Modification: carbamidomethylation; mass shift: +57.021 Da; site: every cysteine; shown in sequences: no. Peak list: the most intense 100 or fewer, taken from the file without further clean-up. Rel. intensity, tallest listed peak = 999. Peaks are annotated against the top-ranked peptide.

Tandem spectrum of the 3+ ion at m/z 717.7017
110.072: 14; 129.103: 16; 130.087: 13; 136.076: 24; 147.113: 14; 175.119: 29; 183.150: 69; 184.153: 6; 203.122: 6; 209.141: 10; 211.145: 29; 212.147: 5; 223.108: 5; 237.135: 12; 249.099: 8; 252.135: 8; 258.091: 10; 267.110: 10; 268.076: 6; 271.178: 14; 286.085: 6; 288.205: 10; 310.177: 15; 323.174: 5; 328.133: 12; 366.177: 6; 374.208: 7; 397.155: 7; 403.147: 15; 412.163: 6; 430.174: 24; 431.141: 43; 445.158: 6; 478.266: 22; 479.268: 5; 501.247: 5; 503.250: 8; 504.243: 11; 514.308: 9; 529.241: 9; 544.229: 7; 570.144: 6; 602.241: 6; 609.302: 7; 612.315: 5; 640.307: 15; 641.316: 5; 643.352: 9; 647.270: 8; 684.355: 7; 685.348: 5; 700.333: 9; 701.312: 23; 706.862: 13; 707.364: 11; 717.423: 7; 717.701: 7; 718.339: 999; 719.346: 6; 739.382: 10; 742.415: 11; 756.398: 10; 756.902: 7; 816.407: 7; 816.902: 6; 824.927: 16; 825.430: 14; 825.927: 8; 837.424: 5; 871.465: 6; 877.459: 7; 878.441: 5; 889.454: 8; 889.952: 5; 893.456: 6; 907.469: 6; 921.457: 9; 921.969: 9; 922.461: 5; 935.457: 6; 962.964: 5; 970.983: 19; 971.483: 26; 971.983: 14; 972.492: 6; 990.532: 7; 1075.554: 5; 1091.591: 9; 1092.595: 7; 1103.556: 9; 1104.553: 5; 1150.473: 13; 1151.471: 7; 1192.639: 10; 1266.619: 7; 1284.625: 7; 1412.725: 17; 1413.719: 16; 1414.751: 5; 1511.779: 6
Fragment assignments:
y1+ +K: 147.113
y2+ +Y: 310.177
y4+ +PA: 478.266
y7+ +NRE: 877.459
y8+ +L: 990.532
y9+ +T: 1091.591
y10+ +T: 1192.639
y12+ +GY: 1412.725
y12++: 706.862
y13+ +V: 1511.779
y13++: 756.398
y14++ +H: 824.927
y15++ +E: 889.454
y16++ +Y: 970.983
y17+++ +I: 685.348
b2+ +PI: 211.145
b3+ +Y: 374.208
b4+ +E: 503.250
b5+ +H: 640.307
b6+ +V: 739.382
b14++: 837.424
b16++ +PA: 921.457
y1-H2O+: 129.103
y1-NH3+: 130.087
y14-NH3++: 816.407
a2+: 183.150
a5+: 612.315
prec+++: 717.701
int HV-CO: 209.141
int HV: 237.135
int EH-H2O: 249.099
int EH: 267.110
int EHV: 366.177
int YEH-H2O: 412.163
int YEH: 430.174
int YEHV: 529.241
H immonium: 110.072
Y immonium: 136.076
a2+ 13C: 184.153
b2+ 13C: 212.147
y4+ 13C: 479.268
b5+ 13C: 641.316
y12++ 13C: 707.364
y13++ 13C: 756.902
y14-NH3++ 13C: 816.902
y14++ 13C: 825.430
y14++ 13C2: 825.927
y15++ 13C: 889.952
y16++ 13C: 971.483
y16++ 13C2: 971.983
y16++ 13C3: 972.492
y9+ 13C: 1092.595
y12+ 13C: 1413.719
Best hit: PIYEHVGYTTLNREPAYK - 99%
Mods: none; Molecular formula: C99H147N25O29; Calculated monoisotopic mass: 2150.0797 Da; Explained intensity: 31%; Cleavages seen: 13 of 17; Species: Homo sapiens; Order not fixed by the main ion series: G7-Y8, N12-E14, P15-A16

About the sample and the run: The specimen is from Homo sapiens. The peptide ions were fragmented by HCD.